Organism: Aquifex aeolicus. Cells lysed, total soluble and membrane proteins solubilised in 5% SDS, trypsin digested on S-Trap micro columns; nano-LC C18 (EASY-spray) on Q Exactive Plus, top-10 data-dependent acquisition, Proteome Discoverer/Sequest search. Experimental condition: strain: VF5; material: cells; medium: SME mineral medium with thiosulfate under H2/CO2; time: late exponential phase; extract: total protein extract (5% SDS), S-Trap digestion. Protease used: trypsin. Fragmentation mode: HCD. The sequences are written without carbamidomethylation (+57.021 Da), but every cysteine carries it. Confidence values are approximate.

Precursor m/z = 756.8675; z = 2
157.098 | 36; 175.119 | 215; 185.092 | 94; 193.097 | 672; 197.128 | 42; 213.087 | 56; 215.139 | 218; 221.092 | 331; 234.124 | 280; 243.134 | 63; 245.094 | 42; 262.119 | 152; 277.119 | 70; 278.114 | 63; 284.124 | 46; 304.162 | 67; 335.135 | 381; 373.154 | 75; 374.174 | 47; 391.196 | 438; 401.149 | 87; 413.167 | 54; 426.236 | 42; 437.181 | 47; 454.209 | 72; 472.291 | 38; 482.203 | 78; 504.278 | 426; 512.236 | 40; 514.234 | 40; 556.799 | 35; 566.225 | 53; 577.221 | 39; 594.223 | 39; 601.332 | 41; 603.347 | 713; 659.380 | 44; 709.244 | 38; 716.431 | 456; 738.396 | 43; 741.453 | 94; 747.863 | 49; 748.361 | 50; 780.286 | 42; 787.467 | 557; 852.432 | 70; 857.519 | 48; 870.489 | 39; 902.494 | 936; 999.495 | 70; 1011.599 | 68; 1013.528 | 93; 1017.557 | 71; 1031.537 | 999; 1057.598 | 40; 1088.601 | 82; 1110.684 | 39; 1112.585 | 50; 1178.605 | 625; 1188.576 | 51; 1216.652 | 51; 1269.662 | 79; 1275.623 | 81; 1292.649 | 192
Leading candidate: GYNFEDAIVISER, very strong, 99%
PTMs: none | Chemical formula: C67H101N17O23 | Calculated mass: 1511.7256 Da | Error: -3.4 ppm | Backbone bonds with an ion: 11 of 12 | From protein: DNA-directed RNA polymerase subunit beta (rpoB, O67762) | Position in protein: 893-905 | Organism: Aquifex aeolicus | Observed mass: 1511.720 Da | Stretches of unproven order: G1-Y2
Fragment assignments:
y(9): 1031.537
y(8): 902.494
y(5): 603.347
a(2): 193.097
y(10): 1178.605
y(7): 787.467
y(6): 716.431
y(3): 391.196
y(4): 504.278
b(3): 335.135
b(2): 221.092
int NF-28: 234.124
y(1): 175.119
y(11): 1292.649
int NF: 262.119
y(9)-18: 1013.528
y(11)-17: 1275.623
b(4): 482.203
a(4): 454.209
int FE: 277.119
y(2): 304.162
int YN: 278.114
p-17^2: 748.361
p-18^2: 747.863
b(7)-17: 780.286
b(5)-17: 594.223
b(6)-17: 709.244